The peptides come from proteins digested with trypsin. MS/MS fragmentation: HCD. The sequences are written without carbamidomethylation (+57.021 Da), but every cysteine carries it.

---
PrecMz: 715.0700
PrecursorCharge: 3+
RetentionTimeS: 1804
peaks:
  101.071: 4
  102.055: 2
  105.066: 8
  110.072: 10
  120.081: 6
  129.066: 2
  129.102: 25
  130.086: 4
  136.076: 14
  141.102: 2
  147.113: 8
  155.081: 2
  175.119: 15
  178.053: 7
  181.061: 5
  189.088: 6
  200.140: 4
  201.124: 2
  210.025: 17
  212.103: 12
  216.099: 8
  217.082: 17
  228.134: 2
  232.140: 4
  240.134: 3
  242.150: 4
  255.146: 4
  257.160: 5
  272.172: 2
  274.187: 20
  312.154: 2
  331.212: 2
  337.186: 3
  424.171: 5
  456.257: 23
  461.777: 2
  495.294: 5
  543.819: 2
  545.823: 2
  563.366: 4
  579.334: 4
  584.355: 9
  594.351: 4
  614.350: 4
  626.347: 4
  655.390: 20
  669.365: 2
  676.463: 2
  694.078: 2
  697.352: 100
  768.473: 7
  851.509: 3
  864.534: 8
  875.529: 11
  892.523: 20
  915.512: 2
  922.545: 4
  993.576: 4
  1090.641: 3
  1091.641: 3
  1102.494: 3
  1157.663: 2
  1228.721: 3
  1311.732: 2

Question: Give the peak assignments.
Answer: 456.257 [y4], 892.523 [b8], 655.390 [y6], 217.082 [b2], 175.119 [y1], 584.355 [y5], 864.534 [a8], 768.473 [y7], 189.088 [a2], 495.294 [b9^2+], 626.347 [y12^2+], 594.351 [y12-CH4SO^2+], 922.545 [y9-CH4SO], 563.366 [internal PIRPV], 255.146 [y2-NH3], 579.334 [b11^2+], 1091.641 [y11-CH4SO 13C], 1090.641 [y11-CH4SO], 851.509 [y8-CH4SO], 337.186 [internal PPAA], 240.134 [internal PAA], 1157.663 [b11], 312.154 [b3-H2O], 543.819 [b10^2+], 915.512 [y8], 272.172 [y2], 102.055 [immonium E]

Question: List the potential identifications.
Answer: SELPIRPVPPAAM(ox)IAKPSPR
Confidence in the match: probable, 90%

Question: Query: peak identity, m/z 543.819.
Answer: What appears at m/z 543.819 is b10^2+, namely the first 10 residues (SELPIRPVPP), charge 2+.

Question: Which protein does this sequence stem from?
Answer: Sperm microtubule associated protein 2-like (SPMAP2L, P0DJG4), residues 363 to 382.

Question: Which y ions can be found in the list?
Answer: y1, y2, y4, y5, y6, y7, y8 and y12.